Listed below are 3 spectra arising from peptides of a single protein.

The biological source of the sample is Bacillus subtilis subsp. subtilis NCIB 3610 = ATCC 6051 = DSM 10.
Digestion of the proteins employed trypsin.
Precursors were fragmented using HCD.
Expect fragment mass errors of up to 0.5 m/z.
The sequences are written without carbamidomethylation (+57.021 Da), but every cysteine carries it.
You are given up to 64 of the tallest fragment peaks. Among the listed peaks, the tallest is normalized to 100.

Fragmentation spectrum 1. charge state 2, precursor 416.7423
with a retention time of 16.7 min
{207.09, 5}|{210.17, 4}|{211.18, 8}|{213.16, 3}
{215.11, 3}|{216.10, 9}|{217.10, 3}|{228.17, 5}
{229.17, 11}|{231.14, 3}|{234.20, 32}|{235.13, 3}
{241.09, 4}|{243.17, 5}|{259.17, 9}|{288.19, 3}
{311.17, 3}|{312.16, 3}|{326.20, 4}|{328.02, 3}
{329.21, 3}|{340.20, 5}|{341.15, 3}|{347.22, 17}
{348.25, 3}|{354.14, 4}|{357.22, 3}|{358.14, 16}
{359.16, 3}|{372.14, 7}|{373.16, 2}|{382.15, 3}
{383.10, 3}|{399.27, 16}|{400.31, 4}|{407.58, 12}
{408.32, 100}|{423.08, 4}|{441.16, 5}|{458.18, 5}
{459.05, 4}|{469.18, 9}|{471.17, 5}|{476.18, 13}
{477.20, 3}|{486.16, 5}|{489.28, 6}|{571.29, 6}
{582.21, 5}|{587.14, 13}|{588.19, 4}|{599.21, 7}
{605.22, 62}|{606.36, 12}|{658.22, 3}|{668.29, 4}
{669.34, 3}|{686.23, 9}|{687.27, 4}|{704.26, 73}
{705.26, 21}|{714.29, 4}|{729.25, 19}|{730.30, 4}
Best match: KVEELSK - 99%
Labelled peaks:
{207.09, 5} = ?|{210.17, 4} = b2-H2O|{211.18, 8} = b2-NH3|{213.16, 3} = ?
{215.11, 3} = ?|{216.10, 9} = y2-H2O|{217.10, 3} = ?|{228.17, 5} = b2
{229.17, 11} = ?|{231.14, 3} = ?|{234.20, 32} = y2|{235.13, 3} = ?
{241.09, 4} = ?|{243.17, 5} = ?|{259.17, 9} = ?|{288.19, 3} = ?
{311.17, 3} = ?|{312.16, 3} = ?|{326.20, 4} = ?|{328.02, 3} = ?
{329.21, 3} = ?|{340.20, 5} = b3-NH3|{341.15, 3} = ?|{347.22, 17} = y3
{348.25, 3} = ?|{354.14, 4} = ?|{357.22, 3} = b3|{358.14, 16} = ?
{359.16, 3} = ?|{372.14, 7} = ?|{373.16, 2} = ?|{382.15, 3} = ?
{383.10, 3} = ?|{399.27, 16} = ?|{400.31, 4} = ?|{407.58, 12} = precursor-H2O²⁺
{408.32, 100} = ?|{423.08, 4} = ?|{441.16, 5} = ?|{458.18, 5} = ?
{459.05, 4} = ?|{469.18, 9} = b4-NH3|{471.17, 5} = ?|{476.18, 13} = y4
{477.20, 3} = y4+i|{486.16, 5} = b4|{489.28, 6} = ?|{571.29, 6} = ?
{582.21, 5} = b5-NH3|{587.14, 13} = y5-H2O|{588.19, 4} = ?|{599.21, 7} = b5
{605.22, 62} = y5|{606.36, 12} = y5+i|{658.22, 3} = ?|{668.29, 4} = b6-H2O
{669.34, 3} = ?|{686.23, 9} = b6|{687.27, 4} = ?|{704.26, 73} = y6
{705.26, 21} = y6+i|{714.29, 4} = ?|{729.25, 19} = ?|{730.30, 4} = ?

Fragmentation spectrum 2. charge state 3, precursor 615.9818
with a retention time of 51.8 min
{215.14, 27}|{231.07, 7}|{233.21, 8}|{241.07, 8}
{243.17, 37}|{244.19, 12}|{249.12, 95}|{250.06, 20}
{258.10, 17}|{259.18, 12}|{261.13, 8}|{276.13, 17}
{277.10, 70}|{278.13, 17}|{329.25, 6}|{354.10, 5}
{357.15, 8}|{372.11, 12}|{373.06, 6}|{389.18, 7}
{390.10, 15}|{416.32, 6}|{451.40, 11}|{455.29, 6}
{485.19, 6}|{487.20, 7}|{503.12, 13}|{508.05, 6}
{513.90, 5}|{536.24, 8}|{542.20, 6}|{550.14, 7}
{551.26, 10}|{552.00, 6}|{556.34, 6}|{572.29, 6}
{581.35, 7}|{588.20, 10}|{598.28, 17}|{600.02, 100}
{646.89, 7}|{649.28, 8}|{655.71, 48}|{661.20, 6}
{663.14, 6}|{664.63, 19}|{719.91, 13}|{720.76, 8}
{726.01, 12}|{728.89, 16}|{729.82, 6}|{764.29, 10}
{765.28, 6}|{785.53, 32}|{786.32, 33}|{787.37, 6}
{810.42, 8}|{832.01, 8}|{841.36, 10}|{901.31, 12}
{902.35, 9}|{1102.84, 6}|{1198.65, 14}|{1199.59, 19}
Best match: FELEEPSLHDIFIEK - 99%
Labelled peaks:
{215.14, 27} = ?|{231.07, 7} = ?|{233.21, 8} = ?|{241.07, 8} = ?
{243.17, 37} = ?|{244.19, 12} = ?|{249.12, 95} = a2|{250.06, 20} = ?
{258.10, 17} = y2-H2O|{259.18, 12} = ?|{261.13, 8} = ?|{276.13, 17} = y2
{277.10, 70} = b2|{278.13, 17} = ?|{329.25, 6} = ?|{354.10, 5} = ?
{357.15, 8} = ?|{372.11, 12} = b3-H2O or y3-NH3|{373.06, 6} = ?|{389.18, 7} = y3
{390.10, 15} = b3|{416.32, 6} = ?|{451.40, 11} = y7²⁺|{455.29, 6} = ?
{485.19, 6} = ?|{487.20, 7} = ?|{503.12, 13} = ?|{508.05, 6} = y8²⁺
{513.90, 5} = ?|{536.24, 8} = y4|{542.20, 6} = ?|{550.14, 7} = ?
{551.26, 10} = y9²⁺|{552.00, 6} = ?|{556.34, 6} = ?|{572.29, 6} = ?
{581.35, 7} = ?|{588.20, 10} = ?|{598.28, 17} = ?|{600.02, 100} = y10²⁺
{646.89, 7} = b11-H2O²⁺|{649.28, 8} = y5|{655.71, 48} = b11²⁺|{661.20, 6} = ?
{663.14, 6} = ?|{664.63, 19} = y11²⁺|{719.91, 13} = y12-H2O²⁺|{720.76, 8} = ?
{726.01, 12} = ?|{728.89, 16} = y12²⁺|{729.82, 6} = ?|{764.29, 10} = y6
{765.28, 6} = y6+i|{785.53, 32} = y13²⁺|{786.32, 33} = b13²⁺|{787.37, 6} = ?
{810.42, 8} = ?|{832.01, 8} = ?|{841.36, 10} = ?|{901.31, 12} = ?
{902.35, 9} = ?|{1102.84, 6} = ?|{1198.65, 14} = y10|{1199.59, 19} = ?

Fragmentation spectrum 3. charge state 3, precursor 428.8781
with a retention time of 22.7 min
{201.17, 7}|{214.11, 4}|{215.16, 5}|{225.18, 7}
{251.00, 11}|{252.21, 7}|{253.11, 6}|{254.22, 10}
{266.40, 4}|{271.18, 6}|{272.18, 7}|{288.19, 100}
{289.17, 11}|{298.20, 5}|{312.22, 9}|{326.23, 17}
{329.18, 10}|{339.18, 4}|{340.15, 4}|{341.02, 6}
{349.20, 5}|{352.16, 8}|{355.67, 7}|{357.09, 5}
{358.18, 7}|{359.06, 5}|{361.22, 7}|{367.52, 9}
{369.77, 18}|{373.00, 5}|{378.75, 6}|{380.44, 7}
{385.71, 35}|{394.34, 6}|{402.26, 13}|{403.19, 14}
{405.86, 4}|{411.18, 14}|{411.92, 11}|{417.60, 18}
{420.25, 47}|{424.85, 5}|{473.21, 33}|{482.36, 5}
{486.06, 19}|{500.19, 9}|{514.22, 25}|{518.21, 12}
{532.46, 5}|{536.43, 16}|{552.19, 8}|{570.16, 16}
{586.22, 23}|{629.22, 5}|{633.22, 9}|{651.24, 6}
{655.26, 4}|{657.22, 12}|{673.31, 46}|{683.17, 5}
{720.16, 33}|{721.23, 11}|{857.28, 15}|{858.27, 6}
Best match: NVTIHSDDDLR - 99%
Labelled peaks:
{201.17, 7} = ?|{214.11, 4} = b2|{215.16, 5} = ?|{225.18, 7} = ?
{251.00, 11} = ?|{252.21, 7} = ?|{253.11, 6} = ?|{254.22, 10} = ?
{266.40, 4} = ?|{271.18, 6} = y2-NH3|{272.18, 7} = ?|{288.19, 100} = y2
{289.17, 11} = ?|{298.20, 5} = ?|{312.22, 9} = ?|{326.23, 17} = ?
{329.18, 10} = ?|{339.18, 4} = ?|{340.15, 4} = ?|{341.02, 6} = ?
{349.20, 5} = ?|{352.16, 8} = ?|{355.67, 7} = ?|{357.09, 5} = ?
{358.18, 7} = ?|{359.06, 5} = ?|{361.22, 7} = ?|{367.52, 9} = ?
{369.77, 18} = ?|{373.00, 5} = ?|{378.75, 6} = ?|{380.44, 7} = ?
{385.71, 35} = ?|{394.34, 6} = ?|{402.26, 13} = ?|{403.19, 14} = y3
{405.86, 4} = ?|{411.18, 14} = b4-NH3|{411.92, 11} = ?|{417.60, 18} = ?
{420.25, 47} = y7-H2O²⁺|{424.85, 5} = ?|{473.21, 33} = ?|{482.36, 5} = ?
{486.06, 19} = y8²⁺|{500.19, 9} = y4-H2O|{514.22, 25} = ?|{518.21, 12} = y4
{532.46, 5} = ?|{536.43, 16} = y9²⁺|{552.19, 8} = ?|{570.16, 16} = ?
{586.22, 23} = y10²⁺|{629.22, 5} = ?|{633.22, 9} = y5|{651.24, 6} = ?
{655.26, 4} = ?|{657.22, 12} = ?|{673.31, 46} = ?|{683.17, 5} = ?
{720.16, 33} = y6|{721.23, 11} = y6+i|{857.28, 15} = y7|{858.27, 6} = y7+i

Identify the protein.
Uncharacterized ABC transporter ATP-binding protein YhaQ (yhaQ, C0SPB4).

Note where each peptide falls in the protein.
KVEELSK (126-132), NVTIHSDDDLR (224-234), FELEEPSLHDIFIEK (278-292).

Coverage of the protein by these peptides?
33 of 298 residues covered (11%).